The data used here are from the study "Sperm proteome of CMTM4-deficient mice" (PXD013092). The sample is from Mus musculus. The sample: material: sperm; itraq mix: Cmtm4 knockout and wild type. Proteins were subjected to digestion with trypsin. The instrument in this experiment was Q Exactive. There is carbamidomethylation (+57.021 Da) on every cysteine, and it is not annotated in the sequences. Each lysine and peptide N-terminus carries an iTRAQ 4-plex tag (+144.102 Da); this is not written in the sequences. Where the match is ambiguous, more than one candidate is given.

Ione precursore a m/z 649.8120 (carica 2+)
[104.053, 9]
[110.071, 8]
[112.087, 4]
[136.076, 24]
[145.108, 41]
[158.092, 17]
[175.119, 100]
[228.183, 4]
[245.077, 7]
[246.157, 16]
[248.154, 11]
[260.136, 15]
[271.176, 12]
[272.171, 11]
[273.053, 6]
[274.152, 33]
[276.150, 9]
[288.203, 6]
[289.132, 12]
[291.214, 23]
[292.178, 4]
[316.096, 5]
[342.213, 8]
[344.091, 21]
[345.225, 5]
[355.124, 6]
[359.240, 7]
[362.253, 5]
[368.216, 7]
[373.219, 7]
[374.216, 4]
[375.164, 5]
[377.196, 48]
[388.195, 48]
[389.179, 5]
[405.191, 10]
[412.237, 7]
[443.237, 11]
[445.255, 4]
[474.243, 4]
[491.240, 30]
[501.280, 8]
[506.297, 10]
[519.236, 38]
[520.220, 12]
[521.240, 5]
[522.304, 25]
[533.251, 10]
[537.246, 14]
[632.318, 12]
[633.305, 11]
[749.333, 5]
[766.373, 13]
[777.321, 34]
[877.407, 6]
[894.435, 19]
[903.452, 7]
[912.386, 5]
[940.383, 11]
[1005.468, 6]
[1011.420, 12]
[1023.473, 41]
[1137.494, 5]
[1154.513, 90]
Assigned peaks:
| m/z | ion |
|---|---|
| 175.12 | y1 |
| 288.20 | y2 |
| 359.24 | y3 |
| 522.30 | y4 |
| 766.37 | y6 |
| 894.44 | y7 |
| 1023.47 | y8 |
| 276.15 | b1 |
| 405.19 | b2 |
| 533.25 | b3 |
| 777.32 | b5 |
| 940.38 | b6 |
| 1011.42 | b7 |
| 158.09 | y1-17 |
| 271.18 | y2-17 |
| 342.21 | y3-17 |
| 877.41 | y7-17 |
| 1005.47 | y8-18 |
| 248.15 | a1 |
| 377.20 | a2 |
| 912.39 | a6 |
| 245.08 | int DE |
| 104.05 | Imm-M |
| 112.09 | Imm-R-17 |
| 136.08 | Imm-Y |
| 145.11 | whole tag |
First choice: MEQDEYALR
Certainty: 0.99
Share of listed intensity explained: 49%
From protein: Trifunctional enzyme subunit beta, mitochondrial (Hadhb, Q99JY0)
Protein positions: 240-248
Measured neutral mass: 1297.609 Da
Residues the ladder does not order: D4-E5